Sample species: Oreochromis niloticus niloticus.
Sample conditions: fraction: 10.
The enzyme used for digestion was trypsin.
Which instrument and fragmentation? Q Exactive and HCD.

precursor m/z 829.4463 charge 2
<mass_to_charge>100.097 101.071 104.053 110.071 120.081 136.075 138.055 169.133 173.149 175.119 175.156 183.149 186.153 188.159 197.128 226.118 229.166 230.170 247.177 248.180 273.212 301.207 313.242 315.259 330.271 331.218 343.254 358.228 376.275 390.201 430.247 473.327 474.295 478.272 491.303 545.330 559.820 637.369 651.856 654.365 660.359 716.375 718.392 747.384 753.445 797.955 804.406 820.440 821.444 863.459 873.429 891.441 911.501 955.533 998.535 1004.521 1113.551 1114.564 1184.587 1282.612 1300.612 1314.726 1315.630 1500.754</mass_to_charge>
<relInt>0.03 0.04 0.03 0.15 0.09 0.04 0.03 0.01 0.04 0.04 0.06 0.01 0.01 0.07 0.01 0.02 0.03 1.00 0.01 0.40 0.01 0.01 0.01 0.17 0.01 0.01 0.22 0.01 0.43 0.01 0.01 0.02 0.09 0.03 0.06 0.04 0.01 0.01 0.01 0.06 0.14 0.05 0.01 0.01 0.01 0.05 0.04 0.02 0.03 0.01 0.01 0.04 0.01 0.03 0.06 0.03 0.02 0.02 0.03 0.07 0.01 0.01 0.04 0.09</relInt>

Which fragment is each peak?
mz,ion
376.275,y_1
491.303,y_2
654.365,y_3
911.501,y_6
998.535,y_7
1113.551,y_8
1184.587,y_9
1315.630,y_10
343.254,b_1
474.295,b_2
545.330,b_3
660.359,b_4
747.384,b_5
804.406,b_6
891.441,b_7
1004.521,b_8
1282.612,b_10
873.429,b_7-H2O
315.259,a_1
820.440,prec-H2O++
104.053,immonium M
136.075,immonium Y
230.170,tag ion

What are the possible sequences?
[+229.1629]-IMADSGSIYDK[+229.1629]
Match confidence: 99%

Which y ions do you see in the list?
y1, y2, y3, y6, y7, y8, y9 and y10.